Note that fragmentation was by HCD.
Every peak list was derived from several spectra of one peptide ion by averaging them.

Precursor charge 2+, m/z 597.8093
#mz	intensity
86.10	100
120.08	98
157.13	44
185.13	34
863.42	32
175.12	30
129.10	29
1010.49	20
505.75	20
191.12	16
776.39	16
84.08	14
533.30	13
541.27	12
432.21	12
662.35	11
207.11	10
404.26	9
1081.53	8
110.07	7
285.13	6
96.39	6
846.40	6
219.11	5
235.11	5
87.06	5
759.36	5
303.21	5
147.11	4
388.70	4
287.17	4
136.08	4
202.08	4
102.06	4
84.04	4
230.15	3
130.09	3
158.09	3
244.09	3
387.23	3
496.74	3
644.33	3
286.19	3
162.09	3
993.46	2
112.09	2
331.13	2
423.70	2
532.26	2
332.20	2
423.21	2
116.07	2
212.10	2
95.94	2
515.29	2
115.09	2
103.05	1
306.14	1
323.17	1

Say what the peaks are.
  175.12 y1
  303.21 y2
  404.26 y3
  533.30 y4
  662.35 y5
  776.39 y6
  388.70 y6(2+)
  863.42 y7
  432.21 y7(2+)
  1010.49 y8
  505.75 y8(2+)
  1081.53 y9
  541.27 y9(2+)
  185.13 b2
  332.20 b3
  158.09 y1-NH3
  286.19 y2-NH3
  387.23 y3-NH3
  515.29 y4-H2O
  644.33 y5-H2O
  759.36 y6-NH3
  846.40 y7-NH3
  423.21 y7-H2O(2+)
  423.70 y7-NH3(2+)
  993.46 y8-NH3
  496.74 y8-H2O(2+)
  532.26 y9-H2O(2+)
  157.13 a2
  191.12 int AF-CO
  202.08 int SN
  207.11 int FS-CO
  219.11 int AF
  230.15 int TK
  235.11 int FS
  244.09 int NE
  306.14 int AFS
  331.13 int SNE
  84.04 immonium E-H2O
  84.08 immonium K-NH3
  86.10 immonium L/I
  87.06 immonium N
  102.06 immonium E
  112.09 immonium R-NH3
  120.08 immonium F

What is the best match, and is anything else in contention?
IAFSNEETKR, 99%

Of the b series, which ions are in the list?
b2 and b3.

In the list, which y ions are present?
y1, y2, y3, y4, y5, y6, y7, y8 and y9.

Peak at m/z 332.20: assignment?
Peak at m/z 332.20, assigned b3: the first 3 residues (IAF), charge 1+.